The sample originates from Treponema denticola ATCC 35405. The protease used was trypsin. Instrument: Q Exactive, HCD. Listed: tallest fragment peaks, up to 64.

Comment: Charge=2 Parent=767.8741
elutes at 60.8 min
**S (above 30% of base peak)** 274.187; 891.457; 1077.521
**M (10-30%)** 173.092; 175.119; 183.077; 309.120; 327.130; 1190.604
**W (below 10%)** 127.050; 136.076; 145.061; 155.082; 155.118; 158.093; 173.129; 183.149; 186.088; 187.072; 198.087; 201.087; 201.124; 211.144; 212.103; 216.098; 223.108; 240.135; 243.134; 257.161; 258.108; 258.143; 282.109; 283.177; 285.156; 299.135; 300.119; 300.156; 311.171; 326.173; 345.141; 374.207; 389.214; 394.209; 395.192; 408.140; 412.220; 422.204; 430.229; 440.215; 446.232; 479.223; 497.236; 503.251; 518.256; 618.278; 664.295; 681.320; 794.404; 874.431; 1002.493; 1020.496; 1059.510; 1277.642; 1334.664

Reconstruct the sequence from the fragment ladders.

The precursor ion (m/z 767.8741, charge 2+) has a neutral mass of 1533.734 Da.

y series | from C-terminus | start H2O + H+ (19.018):
y1 175.119: +156.101 = R
y2 274.187: +99.068 = V
y3 389.214: +115.027 = D
y4 518.256: +129.042 = E
y5 681.320: +163.064 = Y
y6 794.404: +113.084 = L/I
y7 891.457: +97.053 = P
y8 1020.496: +129.039 = E
y9 1077.521: +57.025 = G
y10 1190.604: +113.083 = L/I
y11 1277.642: +87.038 = S
y12 1334.664: +57.022 = G
Delta (MH+ - last y): 200.08 = a gap that fits A + E (order open)

From the N-terminus, the b series, with one proton (1.007) as its origin:
b2 201.087: +200.080 = a gap that fits A + E (order open)
b3 258.108: +57.021 = G
b4 345.141: +87.033 = S

Partial sequence: {200.080}GSLGEPLYEDVR. Mass does not tell L from I, so L stands for either.

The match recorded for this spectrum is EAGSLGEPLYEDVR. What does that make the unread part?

200.080 Da is EA, whose residues add up to 200.080.
Peptide mass: 1533.731 Da (calculated).

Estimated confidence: almost certain
Fragment assignments: 127.050 internal-GS-H2O | 136.076 immonium Y | 145.061 internal-GS | 158.093 y1-NH3 | 173.092 a2 | 173.129 internal-SL-CO | 175.119 y1 | 183.077 b2-H2O | 183.149 internal-PL-CO | 187.072 internal-GE | 198.087 internal-AGS-H2O | 201.087 b2 | 201.124 internal-SL | 211.144 internal-PL | 216.098 internal-AGS | 240.135 internal-GSL-H2O | 257.161 y2-NH3 | 258.108 b3 | 258.143 internal-GSL | 274.187 y2 | 300.156 internal-LGE | 327.130 b4-H2O | 345.141 b4 | 374.207 internal-PLY | 389.214 y3 | 408.140 internal-YED | 440.215 b5-H2O | 446.232 y7++ | 497.236 b6-H2O | 503.251 internal-EPLY | 518.256 y4 | 618.278 internal-PLYED | 664.295 y5-NH3 | 681.320 y5 | 794.404 y6 | 874.431 y7-NH3 | 891.457 y7 | 1002.493 y8-H2O | 1020.496 y8 | 1059.510 y9-H2O | 1077.521 y9 | 1190.604 y10 | 1277.642 y11 | 1334.664 y12